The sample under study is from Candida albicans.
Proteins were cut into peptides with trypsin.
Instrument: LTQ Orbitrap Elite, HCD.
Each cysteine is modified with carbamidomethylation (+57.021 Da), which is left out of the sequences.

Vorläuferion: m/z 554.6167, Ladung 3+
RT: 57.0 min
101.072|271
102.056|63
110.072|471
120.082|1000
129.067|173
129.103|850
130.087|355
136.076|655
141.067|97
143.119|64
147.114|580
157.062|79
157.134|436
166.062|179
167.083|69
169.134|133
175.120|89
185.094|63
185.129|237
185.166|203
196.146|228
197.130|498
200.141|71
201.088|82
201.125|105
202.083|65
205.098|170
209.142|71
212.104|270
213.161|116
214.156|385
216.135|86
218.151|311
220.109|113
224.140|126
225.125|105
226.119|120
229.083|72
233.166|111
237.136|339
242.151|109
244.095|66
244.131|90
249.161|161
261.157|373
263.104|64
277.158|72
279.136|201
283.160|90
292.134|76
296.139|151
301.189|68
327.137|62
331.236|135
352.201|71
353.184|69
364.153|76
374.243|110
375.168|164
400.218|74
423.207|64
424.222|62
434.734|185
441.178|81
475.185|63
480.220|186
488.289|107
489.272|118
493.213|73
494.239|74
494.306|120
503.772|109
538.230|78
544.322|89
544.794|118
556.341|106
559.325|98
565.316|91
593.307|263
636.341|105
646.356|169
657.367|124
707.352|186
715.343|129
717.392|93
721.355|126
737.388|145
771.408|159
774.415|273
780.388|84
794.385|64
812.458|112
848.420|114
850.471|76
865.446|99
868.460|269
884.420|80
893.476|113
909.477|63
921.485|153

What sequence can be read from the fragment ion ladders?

The precursor at m/z 554.6167 with charge 3+ has a neutral mass of 1660.828 Da.

With water plus a proton (19.018) as the starting point, the y ladder from the C-terminus reads:
y1 147.114: +128.096 = K
y2 218.151: +71.037 = A
y3 331.236: +113.085 = L/I
y5 657.367: +326.131 = maybe Y + Y
y6 771.408: +114.041 = N
y7 868.460: +97.052 = P
Gap from the last y ion to MH+: 793.38 = an unassigned stretch

From the N-terminus, the b series, with one proton (1.007) as its origin:
b2 237.136: +236.129 = a gap that could be H + V
b ion 480.220: +243.084 = a gap that could be D + Q, or E + N, or G + W
b ion 593.307: +113.087 = L/I
b ion 707.352: +114.045 = N
b ion 794.385: +87.033 = S

Result: <236.129><243.084>LNSPN<326.131>LAK, incomplete where a mass is shown. Leu and Ile weigh the same, so both are written L.

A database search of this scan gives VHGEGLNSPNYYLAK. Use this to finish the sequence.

236.129 Da is VH, whose residues add up to 236.127.
243.084 Da is GEG, whose residues add up to 243.086.
326.131 Da is YY, whose residues add up to 326.127.
The whole peptide comes to 1660.821 Da, against 1660.828 measured.

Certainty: high
Annotation:
102.056	immonium E
110.072	immonium H
129.103	y1-H2O
130.087	y1-NH3
136.076	immonium Y
147.114	y1
200.141	y2-H2O
201.125	y2-NH3
209.142	a2
212.104	b4++
218.151	y2
237.136	b2
244.095	int(GEG)
331.236	y3
375.168	int(PNY)
434.734	y7++
441.178	int(NYY)
480.220	b5
494.239	b10-H2O++
538.230	int(PNYY)
565.316	a6
593.307	b6
657.367	y5
707.352	b7
771.408	y6
794.385	b8
868.460	y7